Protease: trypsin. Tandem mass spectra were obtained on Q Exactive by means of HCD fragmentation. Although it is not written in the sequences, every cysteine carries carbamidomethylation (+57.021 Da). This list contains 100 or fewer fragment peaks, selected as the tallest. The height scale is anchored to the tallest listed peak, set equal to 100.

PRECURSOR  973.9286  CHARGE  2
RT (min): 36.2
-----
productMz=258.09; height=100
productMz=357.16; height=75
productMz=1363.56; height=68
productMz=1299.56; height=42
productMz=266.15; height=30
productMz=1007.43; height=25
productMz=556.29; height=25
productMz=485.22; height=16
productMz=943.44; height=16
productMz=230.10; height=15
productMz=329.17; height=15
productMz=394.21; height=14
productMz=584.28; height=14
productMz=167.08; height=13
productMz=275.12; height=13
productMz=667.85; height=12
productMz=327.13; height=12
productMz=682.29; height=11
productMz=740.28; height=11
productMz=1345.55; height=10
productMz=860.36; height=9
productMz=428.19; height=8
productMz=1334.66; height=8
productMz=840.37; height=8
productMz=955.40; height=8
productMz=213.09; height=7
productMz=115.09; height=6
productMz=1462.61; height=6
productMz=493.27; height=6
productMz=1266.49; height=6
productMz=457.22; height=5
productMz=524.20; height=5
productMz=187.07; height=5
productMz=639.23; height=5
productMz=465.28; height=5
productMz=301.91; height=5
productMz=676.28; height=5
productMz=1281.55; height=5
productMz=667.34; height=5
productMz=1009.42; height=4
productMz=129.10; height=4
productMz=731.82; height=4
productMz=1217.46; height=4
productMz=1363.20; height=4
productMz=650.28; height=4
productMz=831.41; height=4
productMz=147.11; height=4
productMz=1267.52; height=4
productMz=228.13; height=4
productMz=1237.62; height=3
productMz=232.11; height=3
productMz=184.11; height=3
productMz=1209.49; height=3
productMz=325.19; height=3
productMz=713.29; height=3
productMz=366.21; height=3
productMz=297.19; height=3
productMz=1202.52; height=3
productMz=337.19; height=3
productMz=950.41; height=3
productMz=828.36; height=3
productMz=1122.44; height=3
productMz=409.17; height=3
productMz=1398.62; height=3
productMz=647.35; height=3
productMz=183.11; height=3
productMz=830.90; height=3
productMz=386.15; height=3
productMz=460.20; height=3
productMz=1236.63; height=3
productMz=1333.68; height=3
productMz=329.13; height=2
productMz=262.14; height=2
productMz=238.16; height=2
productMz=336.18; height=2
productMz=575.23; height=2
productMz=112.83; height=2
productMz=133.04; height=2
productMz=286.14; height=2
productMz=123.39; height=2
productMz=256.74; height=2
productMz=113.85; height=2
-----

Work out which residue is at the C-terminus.
Lysine (K).

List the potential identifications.
AGVPCVPGSDGPLTDDM[Oxidation]DK
Match probability: 0.99

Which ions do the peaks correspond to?
147.11 y(1), 262.14 y(2), 409.17 y(3), 524.20 y(4), 639.23 y(5), 740.28 y(6), 950.41 y(8), 1007.43 y(9), 1122.44 y(10), 1209.49 y(11), 1266.49 y(12), 1363.56 y(13), 682.29 y(13)^2, 1462.61 y(14), 731.82 y(14)^2, 860.36 y(16)^2, 228.13 b(3), 325.19 b(4), 485.22 b(5), 584.28 b(6), 129.10 y(1)-18, 460.20 y(4)-64, 575.23 y(5)-64, 676.28 y(6)-64, 943.44 y(9)-64, 1202.52 y(12)-64, 1299.56 y(13)-64, 1345.55 y(13)-18, 650.28 y(13)-64^2, 828.36 y(16)-64^2, 297.19 a(4), 457.22 a(5), 556.29 a(6), 357.16 internal-VPC, 133.04 Imm-C(cam)

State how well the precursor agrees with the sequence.
Since the calculated m/z is 973.9271, the error works out to +1.5 ppm.

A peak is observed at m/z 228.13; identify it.
The identity of the m/z 228.13 peak is b(3): the first 3 residues (AGV), charge 1+.

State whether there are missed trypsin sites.
Zero missed sites.